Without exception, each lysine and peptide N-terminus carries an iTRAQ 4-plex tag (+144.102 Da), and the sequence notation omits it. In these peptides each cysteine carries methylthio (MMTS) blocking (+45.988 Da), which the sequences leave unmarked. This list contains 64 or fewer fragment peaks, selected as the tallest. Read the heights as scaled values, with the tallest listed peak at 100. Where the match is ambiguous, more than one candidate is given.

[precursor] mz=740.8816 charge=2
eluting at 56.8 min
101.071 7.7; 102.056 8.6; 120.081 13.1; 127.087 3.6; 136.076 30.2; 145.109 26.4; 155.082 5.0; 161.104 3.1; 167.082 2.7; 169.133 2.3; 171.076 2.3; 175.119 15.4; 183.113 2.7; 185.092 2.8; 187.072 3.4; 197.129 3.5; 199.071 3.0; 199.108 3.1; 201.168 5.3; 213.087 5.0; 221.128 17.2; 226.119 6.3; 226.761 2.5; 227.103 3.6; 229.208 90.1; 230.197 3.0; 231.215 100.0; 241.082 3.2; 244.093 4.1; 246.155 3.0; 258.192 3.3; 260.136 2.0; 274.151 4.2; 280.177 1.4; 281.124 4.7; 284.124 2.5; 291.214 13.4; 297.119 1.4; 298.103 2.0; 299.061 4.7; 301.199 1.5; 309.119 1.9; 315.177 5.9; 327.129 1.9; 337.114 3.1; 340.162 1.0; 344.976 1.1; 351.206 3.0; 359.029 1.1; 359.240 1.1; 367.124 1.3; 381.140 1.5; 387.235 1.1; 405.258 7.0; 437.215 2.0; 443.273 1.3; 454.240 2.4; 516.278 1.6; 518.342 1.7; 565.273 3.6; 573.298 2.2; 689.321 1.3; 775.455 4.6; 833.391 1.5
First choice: IEEGM(ox)DQINK
Chance of being right: 0.90
Mods: oxidation on M5; Calculated monoisotopic mass: 1479.7483 Da; Precursor mass error: +0.2 ppm; Matched intensity: 16%
Fragment ions:
101.071,imm(Q)
102.056,imm(E)
145.109,cleaved tag
230.197,a1+
258.192,b1+
291.214,y1+
359.240,a2+
387.235,b2+
405.258,y2+
516.278,b3+
518.342,y3+
573.298,b4+

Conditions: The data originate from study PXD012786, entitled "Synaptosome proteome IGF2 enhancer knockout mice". Species of origin: Mus musculus. An enhancer in the IGF2 locus found hypomethylated in neurons of people with major psychosis was deleted in mice to test its role in dopamine function. Striatal synaptosomes from wild-type and Igf2 enhancer knockout mice (two pools of three mice per genotype) were compared by iTRAQ 4-plex quantitative proteomics. Experimental condition: strain: 129S1 background; material: striatal synaptosomes; itraq channels: wild type and Igf2 enhancer knockout striatum pools. Enzyme: trypsin. Instrument of acquisition: Q Exactive.